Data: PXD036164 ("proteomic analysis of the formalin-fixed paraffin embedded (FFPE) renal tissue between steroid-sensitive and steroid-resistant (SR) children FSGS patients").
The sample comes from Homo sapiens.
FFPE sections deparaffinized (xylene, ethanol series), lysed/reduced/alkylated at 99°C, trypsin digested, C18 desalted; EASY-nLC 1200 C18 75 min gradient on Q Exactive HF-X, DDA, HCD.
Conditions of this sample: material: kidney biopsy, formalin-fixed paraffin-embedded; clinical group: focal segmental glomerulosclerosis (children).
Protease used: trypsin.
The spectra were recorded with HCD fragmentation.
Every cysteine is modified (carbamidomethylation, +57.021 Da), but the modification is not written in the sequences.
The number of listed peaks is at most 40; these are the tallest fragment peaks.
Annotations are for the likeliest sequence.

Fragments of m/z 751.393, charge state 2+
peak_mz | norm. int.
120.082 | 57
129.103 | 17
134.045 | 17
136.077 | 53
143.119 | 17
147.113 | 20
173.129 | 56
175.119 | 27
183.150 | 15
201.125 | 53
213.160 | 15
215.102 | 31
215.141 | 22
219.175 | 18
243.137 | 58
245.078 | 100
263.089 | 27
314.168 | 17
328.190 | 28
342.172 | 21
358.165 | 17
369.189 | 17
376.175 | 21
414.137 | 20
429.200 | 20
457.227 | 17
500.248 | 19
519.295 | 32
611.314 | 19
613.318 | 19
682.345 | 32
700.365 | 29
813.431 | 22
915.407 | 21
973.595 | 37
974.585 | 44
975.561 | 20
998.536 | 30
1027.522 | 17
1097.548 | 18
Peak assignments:
mz,ion
134.045,y1 +D
263.089,y2 +E
376.175,y3 +L
201.125,b2 +SL
700.365,b7
813.431,b8 +L
1027.522,b10 +VD
245.078,y2-H2O
358.165,y3-H2O
457.227,y4-H2O
611.314,b6-H2O
682.345,b7-H2O
173.129,a2
328.190,int(LVD)
429.200,int(LADE)
Likeliest peptide: SLADELALVDVLED (near certain, 99%)
Modified residues: none
Molecular formula: C65H108N14O26
Explained intensity: 42%
Backbone bonds with an ion: 7 of 13
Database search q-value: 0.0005
From protein: L-lactate dehydrogenase B chain (LDHB, P07195)
Specificity: one end was not made by the enzyme